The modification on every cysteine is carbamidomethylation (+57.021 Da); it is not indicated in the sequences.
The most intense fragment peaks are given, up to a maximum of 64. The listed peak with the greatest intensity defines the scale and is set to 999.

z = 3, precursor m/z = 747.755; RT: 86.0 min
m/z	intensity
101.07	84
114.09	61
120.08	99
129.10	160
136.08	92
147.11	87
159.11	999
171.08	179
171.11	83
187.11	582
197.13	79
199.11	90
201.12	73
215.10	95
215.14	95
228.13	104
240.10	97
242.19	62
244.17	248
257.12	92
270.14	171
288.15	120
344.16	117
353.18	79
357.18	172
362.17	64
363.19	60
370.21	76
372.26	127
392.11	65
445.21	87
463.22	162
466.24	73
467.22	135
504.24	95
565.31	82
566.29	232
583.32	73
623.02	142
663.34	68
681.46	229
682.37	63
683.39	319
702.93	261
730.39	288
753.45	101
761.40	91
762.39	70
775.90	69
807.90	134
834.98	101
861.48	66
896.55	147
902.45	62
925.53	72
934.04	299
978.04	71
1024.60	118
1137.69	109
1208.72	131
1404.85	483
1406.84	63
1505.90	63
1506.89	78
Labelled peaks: 147.11 [y1], 244.17 [y2], 372.26 [y3], 681.46 [y6], 896.55 [y8], 1024.60 [y9], 1137.69 [y10], 1208.72 [y11], 1404.85 [y13], 702.93 [y13 2+], 1505.90 [y14], 753.45 [y14 2+], 834.98 [y15 2+], 934.04 [y17 2+], 187.11 [b2], 288.15 [b3], 129.10 [y1-H2O], 925.53 [y17-NH3 2+], 270.14 [b3-H2O], 357.18 [b4-H2O], 159.11 [a2], 171.11 [int(VA)], 197.13 [int(PV)], 199.11 [int(PT)], 201.12 [int(VT)], 242.19 [int(LK)], 344.16 [int(PTY-H2O)], 362.17 [int(PTY)], 463.22 [int(PTYT)], 101.07 [immonium Q], 136.08 [immonium Y], 1506.89 [y14 13C]
Peptide matches:
1) SVTSPTYTPVALQNTPVLKPK [0.99]
Modifications: none; Calculated mass: 2240.2416 Da; Explained intensity: 63%; Bonds covered: 14 of 20; Measured neutral mass: 2240.243 Da

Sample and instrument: The protease here was trypsin. Fragment ions were generated by HCD.